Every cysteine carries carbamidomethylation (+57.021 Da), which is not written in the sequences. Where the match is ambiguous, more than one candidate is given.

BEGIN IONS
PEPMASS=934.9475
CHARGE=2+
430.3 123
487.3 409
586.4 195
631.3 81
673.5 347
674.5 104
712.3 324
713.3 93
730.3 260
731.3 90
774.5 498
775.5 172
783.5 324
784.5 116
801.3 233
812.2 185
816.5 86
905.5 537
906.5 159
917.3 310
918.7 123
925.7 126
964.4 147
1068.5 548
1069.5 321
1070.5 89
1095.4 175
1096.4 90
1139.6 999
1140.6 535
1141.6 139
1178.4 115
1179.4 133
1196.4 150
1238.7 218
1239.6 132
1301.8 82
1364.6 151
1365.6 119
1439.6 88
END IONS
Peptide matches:
* DMGPETVAYMTSVGAIAR	99%
PTMs: none
Elemental formula: C79H129N21O27S2
Monoisotopic mass: 1867.8808 Da
Error: -0.2 ppm
Precursor neutral mass: 1867.880 Da
Labelled peaks:
430.3  y4
487.3  y5
586.4  y6
673.5  y7
774.5  y8
905.5  y9
1068.5  y10
1139.6  y11
1238.7  y12
783.5  y15²⁺
812.2  y16²⁺
631.3  b6
730.3  b7
801.3  b8
964.4  b9
1095.4  b10
1196.4  b11
1439.6  b14
712.3  b7-H2O
1178.4  b11-H2O
1364.6  b13-H2O
925.7  precursor-H2O²⁺
674.5  y7 iso1
713.3  b7-H2O iso1
731.3  b7 iso1
775.5  y8 iso1
906.5  y9 iso1
1069.5  y10 iso1
1096.4  b10 iso1
1140.6  y11 iso1
1239.6  y12 iso1
1365.6  b13-H2O iso1

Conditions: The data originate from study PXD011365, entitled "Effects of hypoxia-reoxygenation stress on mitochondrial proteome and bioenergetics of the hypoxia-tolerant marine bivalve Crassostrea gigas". Material from Magallana gigas was analysed. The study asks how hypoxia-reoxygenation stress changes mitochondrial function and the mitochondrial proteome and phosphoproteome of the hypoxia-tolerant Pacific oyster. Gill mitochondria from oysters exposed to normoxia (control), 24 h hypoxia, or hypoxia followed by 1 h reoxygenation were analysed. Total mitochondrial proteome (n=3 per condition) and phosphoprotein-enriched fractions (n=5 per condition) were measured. The sample: material: gill mitochondria; extract: phosphoprotein-enriched mitochondrial proteins. The proteins were cleaved with trypsin. Fragment tolerance: 0.5 m/z.